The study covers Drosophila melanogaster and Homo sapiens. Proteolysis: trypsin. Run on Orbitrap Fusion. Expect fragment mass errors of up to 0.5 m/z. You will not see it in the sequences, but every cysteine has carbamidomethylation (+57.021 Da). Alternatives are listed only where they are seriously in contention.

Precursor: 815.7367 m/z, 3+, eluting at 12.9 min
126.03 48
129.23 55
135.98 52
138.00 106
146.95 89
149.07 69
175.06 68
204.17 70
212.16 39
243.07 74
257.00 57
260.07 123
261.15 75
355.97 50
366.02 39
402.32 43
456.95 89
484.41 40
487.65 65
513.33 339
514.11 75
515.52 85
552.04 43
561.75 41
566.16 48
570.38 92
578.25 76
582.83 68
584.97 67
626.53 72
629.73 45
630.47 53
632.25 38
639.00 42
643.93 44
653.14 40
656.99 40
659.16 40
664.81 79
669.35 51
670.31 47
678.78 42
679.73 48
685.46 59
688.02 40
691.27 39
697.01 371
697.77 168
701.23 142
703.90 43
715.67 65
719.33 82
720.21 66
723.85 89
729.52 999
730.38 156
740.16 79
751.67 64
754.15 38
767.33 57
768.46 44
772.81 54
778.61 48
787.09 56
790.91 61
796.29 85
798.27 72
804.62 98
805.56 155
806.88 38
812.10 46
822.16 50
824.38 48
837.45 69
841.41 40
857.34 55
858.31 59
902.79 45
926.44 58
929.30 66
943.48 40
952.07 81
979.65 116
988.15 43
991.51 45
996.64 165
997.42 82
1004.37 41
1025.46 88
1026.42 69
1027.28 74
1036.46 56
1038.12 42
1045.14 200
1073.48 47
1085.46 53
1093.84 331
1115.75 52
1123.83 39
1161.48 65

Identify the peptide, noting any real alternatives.
  MQPPPQGTPPSSTNPAQQSPNKR (99%)

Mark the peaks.
729.52 y6, 697.01 y20³⁺, 513.33 y9²⁺, 1093.84 y21²⁺, 1045.14 y20²⁺, 996.64 y19²⁺, 730.38 y6 13C, 260.07 b2, 570.38 y10²⁺, 1025.46 y9, 796.29 y15-H2O²⁺ or y15-NH3²⁺, 719.33 b7-NH3, 1026.42 y9 13C, 837.45 b8, 175.06 y1, 857.34 y7

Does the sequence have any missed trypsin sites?
Count: 1. Location: after K22.

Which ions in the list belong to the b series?
b2 and b8.

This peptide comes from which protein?
LD33058p (CG7472, Q86NY5, Drosophila melanogaster), residues 757 to 779.

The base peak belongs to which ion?
You are looking at y6 at m/z 729.52, which corresponds to the last 6 residues (QSPNKR), charge 1+.